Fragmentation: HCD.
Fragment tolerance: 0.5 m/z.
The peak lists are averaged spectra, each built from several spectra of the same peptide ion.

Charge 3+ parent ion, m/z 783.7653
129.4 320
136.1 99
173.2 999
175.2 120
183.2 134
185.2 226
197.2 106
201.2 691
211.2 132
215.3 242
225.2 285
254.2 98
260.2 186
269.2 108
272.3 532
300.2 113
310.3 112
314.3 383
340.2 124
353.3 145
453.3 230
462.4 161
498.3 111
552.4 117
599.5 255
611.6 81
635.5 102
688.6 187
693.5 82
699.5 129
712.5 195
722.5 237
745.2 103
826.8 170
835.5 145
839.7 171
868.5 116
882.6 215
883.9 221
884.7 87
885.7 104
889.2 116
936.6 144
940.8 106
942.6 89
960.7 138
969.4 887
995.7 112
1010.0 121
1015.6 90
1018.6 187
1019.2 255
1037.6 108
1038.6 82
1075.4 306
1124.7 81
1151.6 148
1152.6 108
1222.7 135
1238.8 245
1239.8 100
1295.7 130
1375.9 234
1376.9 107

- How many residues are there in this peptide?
  It has 21 residues.

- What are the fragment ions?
  260.2 = y2 +LK, 462.4 = y4 +SD, 599.5 = y5 +H, 300.2 = y5²⁺, 712.5 = y6 +I, 882.6 = y8 +GI, 995.7 = y9 +L, 1124.7 = y10 +E, 1238.8 = y11 +N, 1375.9 = y12 +H, 688.6 = y12²⁺, 745.2 = y13²⁺ +L, 826.8 = y14²⁺ +Y, 940.8 = y16²⁺ +LD, 969.4 = y17²⁺ +G, 1018.6 = y18²⁺ +V, 1075.4 = y19²⁺ +L, 201.2 = b2 +SI, 314.3 = b3 +L, 183.2 = b2-H2O, 173.2 = a2, 136.1 = immonium Y, 1239.8 = y11+i, 1376.9 = y12+i

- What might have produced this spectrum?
  SILVGLDYLHNELGIIHSDLK (0.99)

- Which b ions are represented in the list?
  b2 and b3.

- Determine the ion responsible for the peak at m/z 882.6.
  At m/z 882.6 the ion is y8, which denotes the last 8 residues (GIIHSDLK), charge 1+.

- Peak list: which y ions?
  y2, y4, y5, y6, y8, y9, y10, y11, y12, y13, y14, y16, y17, y18 and y19.

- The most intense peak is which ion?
  m/z 173.2 corresponds to a2, i.e. the first 2 residues (SI), charge 1+, minus CO.